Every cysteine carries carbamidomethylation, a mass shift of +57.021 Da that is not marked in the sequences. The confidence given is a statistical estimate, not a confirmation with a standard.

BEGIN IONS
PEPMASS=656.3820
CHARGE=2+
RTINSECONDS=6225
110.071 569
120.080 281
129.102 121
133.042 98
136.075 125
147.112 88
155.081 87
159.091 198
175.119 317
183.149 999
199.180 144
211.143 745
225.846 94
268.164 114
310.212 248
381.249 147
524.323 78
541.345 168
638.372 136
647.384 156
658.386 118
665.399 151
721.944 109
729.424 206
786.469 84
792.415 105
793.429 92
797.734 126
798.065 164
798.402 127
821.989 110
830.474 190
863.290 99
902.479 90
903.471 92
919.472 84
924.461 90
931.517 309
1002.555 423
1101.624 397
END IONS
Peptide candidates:
* PIVATTSTPGIVR (99%)
PTMs: none | Molecular formula: C58H102N16O18 | Theoretical neutral mass: 1310.7558 Da | Mass error: -4.8 ppm | Intensity explained: 57% | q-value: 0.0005 | Protein: INO80 complex subunit C (INO80C, Q6PI98) | Position in protein: 6-18 | Precursor neutral mass: 1310.749 Da | Residues the ladder does not order: P1-I2, S7-T8, P9-V12
Peak labels: 183.149 [a2], 211.143 [b2], 1002.555 [y10], 1101.624 [y11], 175.119 [y1], 931.517 [y9], 310.212 [b3], 729.424 [y7], 830.474 [y8], 541.345 [y5], 647.384 [parent-H2O^2+], 381.249 [b4], 268.164 [internal PGI], 155.081 [internal PG], 524.323 [y5-NH3]

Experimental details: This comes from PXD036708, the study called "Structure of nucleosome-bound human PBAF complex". Material from Homo sapiens was analysed. Enzyme used for proteolysis: trypsin. Acquisition: HCD on Q Exactive.